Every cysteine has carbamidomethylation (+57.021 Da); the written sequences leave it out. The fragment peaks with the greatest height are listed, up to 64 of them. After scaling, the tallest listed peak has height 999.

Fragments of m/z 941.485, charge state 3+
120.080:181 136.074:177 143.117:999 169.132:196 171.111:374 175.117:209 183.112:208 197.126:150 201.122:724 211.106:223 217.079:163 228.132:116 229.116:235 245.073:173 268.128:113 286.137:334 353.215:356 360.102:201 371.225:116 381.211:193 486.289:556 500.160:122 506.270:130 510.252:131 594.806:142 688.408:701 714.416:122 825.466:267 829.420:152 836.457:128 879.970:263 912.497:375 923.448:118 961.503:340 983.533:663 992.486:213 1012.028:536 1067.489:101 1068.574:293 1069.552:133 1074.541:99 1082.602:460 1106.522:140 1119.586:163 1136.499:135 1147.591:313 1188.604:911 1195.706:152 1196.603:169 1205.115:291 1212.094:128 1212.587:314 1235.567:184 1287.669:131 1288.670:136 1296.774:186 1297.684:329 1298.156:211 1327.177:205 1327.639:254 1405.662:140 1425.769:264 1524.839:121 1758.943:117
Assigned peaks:
175.12: y(1)
688.41: y(6)
825.47: y(7)
912.50: y(8)
983.53: y(9)
1082.60: y(10)
1425.77: y(13)
1524.84: y(14)
836.46: y(15)(2+)
1758.94: y(16)
879.97: y(16)(2+)
961.50: y(17)(2+)
1012.03: y(18)(2+)
1068.57: y(19)(2+)
1205.12: y(22)(2+)
171.11: b(2)
1196.60: y(22)-17(2+)
268.13: b(3)-17
143.12: a(2)
201.12: int VE-28
211.11: int VE-18
217.08: int ED-28
229.12: int VE
245.07: int ED
371.23: int LVAS
120.08: imm(F)
136.07: imm(Y)
Candidate: AVNEDGTLTYSFVETLVASHPGFIVR [0.99]
Modified residues: none | Calculated mass: 2821.4287 Da | Share of listed intensity explained: 53% | Backbone bonds with an ion: 15 of 25 | Neutral mass: 2821.433 Da | Residues the ladder does not order: A1-V2, N3-E4, D5-T7, E14-L16, P21-V25

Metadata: Proteolytic enzyme: trypsin. The instrument in this experiment was Orbitrap Exploris 480; ions were fragmented by HCD.